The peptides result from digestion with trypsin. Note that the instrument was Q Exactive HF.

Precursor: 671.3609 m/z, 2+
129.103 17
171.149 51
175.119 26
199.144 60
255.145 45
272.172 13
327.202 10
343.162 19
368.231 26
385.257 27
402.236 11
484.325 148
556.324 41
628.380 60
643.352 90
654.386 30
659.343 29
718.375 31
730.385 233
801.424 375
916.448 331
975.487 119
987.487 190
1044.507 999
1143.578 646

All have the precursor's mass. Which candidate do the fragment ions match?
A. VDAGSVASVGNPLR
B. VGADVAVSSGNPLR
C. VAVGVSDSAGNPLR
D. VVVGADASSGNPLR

D

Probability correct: 98%
Peak identities: 171.149 [a2]; 175.119 [y1]; 199.144 [b2]; 327.202 [VVGA internal]; 343.162 [VGAD internal]; 368.231 [y3-NH3]; 385.257 [y3]; 556.324 [y5]; 643.352 [y6]; 730.385 [y7]; 801.424 [y8]; 916.448 [y9]; 987.487 [y10]; 1044.507 [y11]; 1143.578 [y12]